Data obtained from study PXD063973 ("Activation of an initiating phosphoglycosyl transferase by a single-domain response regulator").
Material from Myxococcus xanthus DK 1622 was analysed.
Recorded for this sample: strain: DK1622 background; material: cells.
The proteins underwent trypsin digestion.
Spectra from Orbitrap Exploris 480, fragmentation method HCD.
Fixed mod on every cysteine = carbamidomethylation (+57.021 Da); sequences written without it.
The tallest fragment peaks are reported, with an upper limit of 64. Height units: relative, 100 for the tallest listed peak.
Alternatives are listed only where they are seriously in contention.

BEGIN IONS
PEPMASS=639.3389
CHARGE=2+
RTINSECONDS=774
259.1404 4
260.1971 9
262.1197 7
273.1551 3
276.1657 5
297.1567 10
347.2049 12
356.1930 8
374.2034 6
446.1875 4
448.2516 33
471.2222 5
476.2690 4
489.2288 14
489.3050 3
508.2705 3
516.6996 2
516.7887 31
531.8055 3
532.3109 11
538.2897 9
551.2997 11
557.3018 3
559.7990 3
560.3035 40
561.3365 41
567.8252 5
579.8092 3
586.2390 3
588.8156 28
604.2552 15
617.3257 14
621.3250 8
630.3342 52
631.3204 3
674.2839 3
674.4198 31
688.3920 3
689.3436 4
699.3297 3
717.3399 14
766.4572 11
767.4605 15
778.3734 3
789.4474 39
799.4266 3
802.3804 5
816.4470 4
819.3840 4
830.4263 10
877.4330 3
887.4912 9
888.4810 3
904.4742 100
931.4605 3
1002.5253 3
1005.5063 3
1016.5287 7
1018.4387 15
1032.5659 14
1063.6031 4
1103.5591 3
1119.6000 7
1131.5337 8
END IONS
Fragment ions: 276.1657 y2 +TR, 347.2049 y3 +A, 448.2516 y4 +T, 561.3365 y5 +I, 674.4198 y6 +I, 789.4474 y7 +D, 904.4742 y8 +D, 1032.5659 y9 +K, 516.7887 y9++, 1119.6000 y10 +S, 560.3035 y10++, 588.8156 y11++ +G, 374.2034 b4, 489.2288 b5 +D, 604.2552 b6 +D, 717.3399 b7 +I, 830.4263 b8 +I, 1103.5591 b11 +TAT, 259.1404 y2-NH3, 508.2705 y9-NH3++, 551.2997 y10-H2O++, 579.8092 y11-H2O++, 356.1930 b4-H2O, 471.2222 b5-H2O, 699.3297 b7-H2O, 689.3436 a7, 630.3342 parent-H2O++, 273.1551 internal GSK, 446.1875 internal SKDD
Best hit: TGSKDDIITATR [0.99]
Mods: none | Formula: C52H92N16O21 | Theoretical neutral mass: 1276.6623 Da | Precursor error: +0.7 ppm | Share of listed intensity explained: 72% | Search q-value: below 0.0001 | Precursor neutral mass: 1276.663 Da | Stretches of unproven order: none